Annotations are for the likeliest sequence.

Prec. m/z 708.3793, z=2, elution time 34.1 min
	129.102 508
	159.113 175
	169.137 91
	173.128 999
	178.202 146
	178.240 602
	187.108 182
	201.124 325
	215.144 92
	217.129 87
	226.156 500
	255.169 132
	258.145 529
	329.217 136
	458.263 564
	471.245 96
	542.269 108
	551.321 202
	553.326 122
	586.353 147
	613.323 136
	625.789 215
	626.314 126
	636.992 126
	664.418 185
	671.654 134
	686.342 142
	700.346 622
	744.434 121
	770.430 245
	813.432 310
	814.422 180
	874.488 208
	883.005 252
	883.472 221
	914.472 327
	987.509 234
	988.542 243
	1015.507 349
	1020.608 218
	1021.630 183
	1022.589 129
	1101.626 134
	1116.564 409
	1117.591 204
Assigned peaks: a2 (159.113); b2 (187.108); y6 (542.269); y8 (700.346); y9 (813.432); b9 (874.488); y10 (914.472); y11 (1015.507); y12 (1116.564)
First choice: SVITTTISAAD(-18.01)AAGR
Match probability: 0.80
Alternative assignments: none found
Precursor neutral mass: 1414.744 Da

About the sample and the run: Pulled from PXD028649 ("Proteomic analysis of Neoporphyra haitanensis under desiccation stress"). Sample: Pyropia haitanensis. The protease used was trypsin. Note that the data were acquired on Orbitrap Fusion Lumos with HCD fragmentation.